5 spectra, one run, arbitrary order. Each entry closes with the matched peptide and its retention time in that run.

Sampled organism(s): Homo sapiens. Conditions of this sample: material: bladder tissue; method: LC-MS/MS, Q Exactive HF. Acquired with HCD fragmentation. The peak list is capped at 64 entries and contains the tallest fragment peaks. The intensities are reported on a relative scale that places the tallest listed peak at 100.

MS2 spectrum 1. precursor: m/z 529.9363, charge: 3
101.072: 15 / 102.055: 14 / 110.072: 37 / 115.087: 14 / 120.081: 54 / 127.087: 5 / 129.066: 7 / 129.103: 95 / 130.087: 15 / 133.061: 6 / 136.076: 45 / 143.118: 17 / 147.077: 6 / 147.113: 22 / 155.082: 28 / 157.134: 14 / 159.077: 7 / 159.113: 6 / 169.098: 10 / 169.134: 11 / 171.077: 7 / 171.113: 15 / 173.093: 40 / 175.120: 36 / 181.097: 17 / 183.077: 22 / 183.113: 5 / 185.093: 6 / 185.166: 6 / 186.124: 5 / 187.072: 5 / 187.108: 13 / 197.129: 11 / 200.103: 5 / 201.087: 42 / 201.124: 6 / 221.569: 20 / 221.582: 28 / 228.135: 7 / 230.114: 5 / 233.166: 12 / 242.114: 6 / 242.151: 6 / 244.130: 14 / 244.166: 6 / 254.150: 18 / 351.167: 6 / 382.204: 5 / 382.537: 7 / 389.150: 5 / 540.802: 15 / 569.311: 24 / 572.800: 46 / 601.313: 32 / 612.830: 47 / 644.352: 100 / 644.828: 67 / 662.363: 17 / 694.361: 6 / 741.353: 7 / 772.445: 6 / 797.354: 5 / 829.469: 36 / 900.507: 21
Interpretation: EAVSGPM[Oxidation]AGKPFRPQ
Reliability: high, 99%
Annotated peaks: {"147.077": "y1", "244.130": "y2", "644.352": "y5", "772.445": "y6", "829.469": "y7", "900.507": "y8", "572.800": "y10++", "601.313": "y11++", "644.828": "y12++", "694.361": "y13++", "201.087": "b2", "129.066": "y1-H2O", "540.802": "y10-CH4SO++", "569.311": "y11-CH4SO++", "612.830": "y12-CH4SO++", "662.363": "y13-CH4SO++", "183.077": "b2-H2O", "102.055": "a1", "173.093": "a2", "127.087": "internal-GP-CO", "143.118": "internal-AV-CO", "155.082": "internal-GP", "159.113": "internal-VS-CO", "169.098": "internal-VS-H2O", "171.113": "internal-AV", "186.124": "internal-GK", "187.108": "internal-VS", "242.114": "internal-SGP", "389.150": "internal-SGPM[Oxidation]", "101.072": "immonium Q", "120.081": "immonium F"}
Eluted at 32.2 min

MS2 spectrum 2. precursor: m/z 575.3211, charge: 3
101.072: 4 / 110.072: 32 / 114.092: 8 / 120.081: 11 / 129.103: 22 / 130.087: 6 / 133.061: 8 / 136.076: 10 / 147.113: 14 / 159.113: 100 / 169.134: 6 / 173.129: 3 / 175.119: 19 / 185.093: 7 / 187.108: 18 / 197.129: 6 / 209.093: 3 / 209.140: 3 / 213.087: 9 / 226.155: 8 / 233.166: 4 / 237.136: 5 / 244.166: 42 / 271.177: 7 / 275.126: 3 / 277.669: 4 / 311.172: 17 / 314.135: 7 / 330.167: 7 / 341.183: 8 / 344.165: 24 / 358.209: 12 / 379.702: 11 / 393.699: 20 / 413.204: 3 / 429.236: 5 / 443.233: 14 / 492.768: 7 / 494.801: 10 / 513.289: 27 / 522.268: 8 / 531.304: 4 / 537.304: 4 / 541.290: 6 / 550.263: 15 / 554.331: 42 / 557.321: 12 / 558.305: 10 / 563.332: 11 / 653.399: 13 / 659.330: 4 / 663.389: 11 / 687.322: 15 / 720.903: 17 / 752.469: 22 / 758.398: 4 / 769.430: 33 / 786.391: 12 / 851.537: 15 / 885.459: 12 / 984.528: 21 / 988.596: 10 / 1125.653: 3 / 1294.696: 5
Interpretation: SVPDTVHHVVVPVNPK
Reliability: high, 99%
Annotated peaks: {"147.113": "y1", "244.166": "y2", "358.209": "y3", "554.331": "y5", "277.669": "y5++", "653.399": "y6", "752.469": "y7", "851.537": "y8", "988.596": "y9", "494.801": "y9++", "1125.653": "y10", "563.332": "y10++", "663.389": "y12++", "720.903": "y13++", "769.430": "y14++", "513.289": "y14+++", "187.108": "b2", "129.103": "y1-H2O", "130.087": "y1-NH3", "226.155": "y2-H2O", "341.183": "y3-NH3", "537.304": "y5-NH3", "159.113": "a2", "169.134": "internal-VP-CO", "185.093": "internal-PD-CO", "197.129": "internal-VP", "209.140": "internal-VH-CO", "213.087": "internal-PD", "237.136": "internal-VH", "275.126": "internal-HH", "311.172": "internal-PVN", "314.135": "internal-PDT", "413.204": "internal-VPDT", "550.263": "internal-PDTVH", "687.322": "internal-PDTVHH", "110.072": "immonium H"}
Eluted at 39.6 min

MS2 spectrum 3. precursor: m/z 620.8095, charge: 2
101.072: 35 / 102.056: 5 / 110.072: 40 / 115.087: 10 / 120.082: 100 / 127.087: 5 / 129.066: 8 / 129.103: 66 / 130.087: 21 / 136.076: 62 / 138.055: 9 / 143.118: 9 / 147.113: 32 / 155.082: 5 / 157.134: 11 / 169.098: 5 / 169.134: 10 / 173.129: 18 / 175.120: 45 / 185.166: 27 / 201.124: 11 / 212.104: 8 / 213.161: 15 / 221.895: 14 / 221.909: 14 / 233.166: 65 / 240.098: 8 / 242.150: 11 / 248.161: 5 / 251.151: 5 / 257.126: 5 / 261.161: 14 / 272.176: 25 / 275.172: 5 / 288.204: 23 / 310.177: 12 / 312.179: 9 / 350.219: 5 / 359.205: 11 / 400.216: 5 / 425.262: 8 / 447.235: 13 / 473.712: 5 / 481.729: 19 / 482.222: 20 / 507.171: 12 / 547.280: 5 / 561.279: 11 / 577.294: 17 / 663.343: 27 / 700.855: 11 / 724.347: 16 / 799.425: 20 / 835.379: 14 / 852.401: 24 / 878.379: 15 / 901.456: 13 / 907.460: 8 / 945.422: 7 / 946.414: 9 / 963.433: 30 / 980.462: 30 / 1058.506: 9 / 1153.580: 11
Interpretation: FLQQYNHYK
Reliability: high, 99%
Annotated peaks: {"147.113": "y1", "310.177": "y2", "447.235": "y3", "561.279": "y4", "724.347": "y5", "852.401": "y6", "980.462": "y7", "547.280": "y8++", "261.161": "b2", "129.103": "y1-H2O", "130.087": "y1-NH3", "835.379": "y6-NH3", "963.433": "y7-NH3", "482.222": "y7-NH3++", "233.166": "a2", "242.150": "internal-LQ", "257.126": "internal-QQ", "101.072": "immonium Q", "110.072": "immonium H", "120.082": "immonium F", "136.076": "immonium Y"}
Eluted at 36.4 min

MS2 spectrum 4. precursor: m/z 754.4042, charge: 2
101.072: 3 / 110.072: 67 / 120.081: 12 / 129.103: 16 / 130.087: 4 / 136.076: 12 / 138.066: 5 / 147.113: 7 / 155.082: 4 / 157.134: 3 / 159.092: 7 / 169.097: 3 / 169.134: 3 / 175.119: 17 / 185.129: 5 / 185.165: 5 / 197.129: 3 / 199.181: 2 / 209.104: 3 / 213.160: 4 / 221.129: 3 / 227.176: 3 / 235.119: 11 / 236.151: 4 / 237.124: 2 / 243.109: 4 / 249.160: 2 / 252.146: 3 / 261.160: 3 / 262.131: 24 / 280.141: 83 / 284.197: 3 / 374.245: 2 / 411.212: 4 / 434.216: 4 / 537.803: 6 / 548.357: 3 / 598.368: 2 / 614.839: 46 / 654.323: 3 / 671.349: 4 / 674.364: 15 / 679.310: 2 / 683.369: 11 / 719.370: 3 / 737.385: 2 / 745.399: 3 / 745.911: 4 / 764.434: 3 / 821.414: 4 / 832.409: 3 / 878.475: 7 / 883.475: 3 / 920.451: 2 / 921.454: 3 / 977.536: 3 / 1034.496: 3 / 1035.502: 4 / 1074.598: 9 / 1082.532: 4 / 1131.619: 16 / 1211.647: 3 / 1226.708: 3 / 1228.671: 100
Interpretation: AAHPGPVNSELFLR
Reliability: high, 99%
Annotated peaks: {"175.119": "y1", "548.357": "y4", "764.434": "y6", "878.475": "y7", "977.536": "y8", "1074.598": "y9", "537.803": "y9++", "1131.619": "y10", "1228.671": "y11", "614.839": "y11++", "683.369": "y12++", "280.141": "b3", "434.216": "b5", "1211.647": "y11-NH3", "674.364": "y12-H2O++", "262.131": "b3-H2O", "252.146": "a3", "745.399": "p-H2O++", "155.082": "internal-PG", "169.134": "internal-PV-CO", "197.129": "internal-PV", "209.104": "internal-AH", "235.119": "internal-HP", "261.160": "internal-LF", "374.245": "internal-LFL", "110.072": "immonium H", "120.081": "immonium F"}
Eluted at 53.8 min

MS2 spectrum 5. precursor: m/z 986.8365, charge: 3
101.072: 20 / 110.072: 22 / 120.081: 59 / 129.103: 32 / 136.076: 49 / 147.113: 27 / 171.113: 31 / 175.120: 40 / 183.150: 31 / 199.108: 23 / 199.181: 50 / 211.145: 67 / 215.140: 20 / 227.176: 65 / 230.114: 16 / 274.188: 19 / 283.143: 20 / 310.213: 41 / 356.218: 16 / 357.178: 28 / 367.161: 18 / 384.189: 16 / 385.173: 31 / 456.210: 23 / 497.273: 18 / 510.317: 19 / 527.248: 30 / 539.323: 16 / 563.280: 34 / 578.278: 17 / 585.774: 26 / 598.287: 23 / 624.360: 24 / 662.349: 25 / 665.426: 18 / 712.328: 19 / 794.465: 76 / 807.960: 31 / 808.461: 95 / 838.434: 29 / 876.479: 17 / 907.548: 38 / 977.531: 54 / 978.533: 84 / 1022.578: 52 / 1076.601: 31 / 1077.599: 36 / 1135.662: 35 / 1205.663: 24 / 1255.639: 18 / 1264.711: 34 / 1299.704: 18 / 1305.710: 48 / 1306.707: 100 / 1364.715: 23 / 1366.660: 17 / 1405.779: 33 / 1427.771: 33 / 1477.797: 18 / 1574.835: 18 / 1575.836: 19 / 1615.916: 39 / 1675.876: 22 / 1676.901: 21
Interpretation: PTGEAAANTQQTLTFYELDLGLNHVVR
Reliability: high, 99%
Annotated peaks: {"175.120": "y1", "274.188": "y2", "510.317": "y4", "624.360": "y5", "794.465": "y7", "907.548": "y8", "1022.578": "y9", "1135.662": "y10", "1264.711": "y11", "1427.771": "y12", "1574.835": "y13", "1675.876": "y14", "199.108": "b2", "385.173": "b4", "456.210": "b5", "527.248": "b6", "598.287": "b7", "712.328": "b8", "367.161": "b4-H2O", "1366.660": "b14-H2O", "171.113": "a2", "357.178": "a4", "101.072": "immonium Q", "110.072": "immonium H", "120.081": "immonium F", "136.076": "immonium Y", "1575.836": "y13 iso1"}
Probable second peptide in the scan: LLEPLVTQVTTLVNTNSK/2 at m/z 985.56, with y1 147.113, b2 227.176, b3 356.218, y5 563.280, y6 662.349, b6 665.426, y8 876.479, y9 977.531, y10 1076.601, y12 1305.710
Eluted at 93.8 min